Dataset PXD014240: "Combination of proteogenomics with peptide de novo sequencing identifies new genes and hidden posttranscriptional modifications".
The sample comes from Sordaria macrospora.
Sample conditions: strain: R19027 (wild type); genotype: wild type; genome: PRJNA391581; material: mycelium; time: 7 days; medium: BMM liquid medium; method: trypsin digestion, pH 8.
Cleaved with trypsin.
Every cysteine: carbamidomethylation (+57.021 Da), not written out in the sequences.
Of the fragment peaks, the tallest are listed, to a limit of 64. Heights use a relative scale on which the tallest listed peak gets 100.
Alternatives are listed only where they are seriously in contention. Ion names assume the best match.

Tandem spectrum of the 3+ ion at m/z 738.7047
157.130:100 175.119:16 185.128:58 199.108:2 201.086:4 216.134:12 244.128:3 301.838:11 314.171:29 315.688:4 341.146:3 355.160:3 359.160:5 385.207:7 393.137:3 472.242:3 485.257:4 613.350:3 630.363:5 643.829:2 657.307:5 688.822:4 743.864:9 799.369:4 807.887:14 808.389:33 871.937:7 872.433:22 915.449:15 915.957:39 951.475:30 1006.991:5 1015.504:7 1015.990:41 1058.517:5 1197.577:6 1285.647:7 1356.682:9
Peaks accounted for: 175.119 (y1 +R), 630.363 (y5), 315.688 (y5++), 1285.647 (y11), 1356.682 (y12 +A), 807.887 (y14++ +EE), 871.937 (y15++ +K), 915.449 (y16++ +S), 185.128 (b2 +AI), 314.171 (b3 +E), 385.207 (b4 +A), 472.242 (b5 +S), 1197.577 (y10-NH3), 799.369 (y14-NH3++), 355.160 (int. PEQ)
Peptide candidates:
1. AIEASKEEAAPEQTEPTTRR, 0.90
Mass error: -0.1 ppm; Matched intensity: 35%; Protein's organism: Sordaria macrospora; Measured neutral mass: 2213.092 Da